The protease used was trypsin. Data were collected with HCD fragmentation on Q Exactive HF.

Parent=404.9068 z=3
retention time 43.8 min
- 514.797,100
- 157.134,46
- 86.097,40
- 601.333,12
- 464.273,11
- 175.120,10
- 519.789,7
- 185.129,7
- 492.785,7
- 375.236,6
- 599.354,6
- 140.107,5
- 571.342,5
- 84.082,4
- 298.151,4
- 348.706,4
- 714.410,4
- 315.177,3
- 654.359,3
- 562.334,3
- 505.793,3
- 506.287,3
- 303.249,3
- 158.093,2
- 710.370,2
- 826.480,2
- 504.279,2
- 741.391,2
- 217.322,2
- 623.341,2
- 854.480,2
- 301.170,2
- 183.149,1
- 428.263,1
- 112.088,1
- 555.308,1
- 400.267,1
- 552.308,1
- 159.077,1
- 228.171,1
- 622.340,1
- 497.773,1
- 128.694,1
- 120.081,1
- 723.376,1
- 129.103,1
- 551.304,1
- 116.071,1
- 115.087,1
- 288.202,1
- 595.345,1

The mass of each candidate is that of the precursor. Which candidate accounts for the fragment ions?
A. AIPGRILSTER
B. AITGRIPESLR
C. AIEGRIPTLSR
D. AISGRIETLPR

The peptide is AITGRIPESLR (B).

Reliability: 99%
Labelled peaks:
175.120 y1
288.202 y2
375.236 y3
504.279 y4
601.333 y5
301.170 y5^2+
714.410 y6
464.273 y8^2+
514.797 y9^2+
571.342 y10^2+
185.129 b2
158.093 y1-NH3
348.706 y6-H2O^2+
505.793 y9-H2O^2+
506.287 y9-NH3^2+
562.334 y10-H2O^2+
157.134 a2
159.077 internal-TG
315.177 internal-TGR
428.263 internal-ITGR
86.097 Imm-L/I
112.088 Imm-R-NH3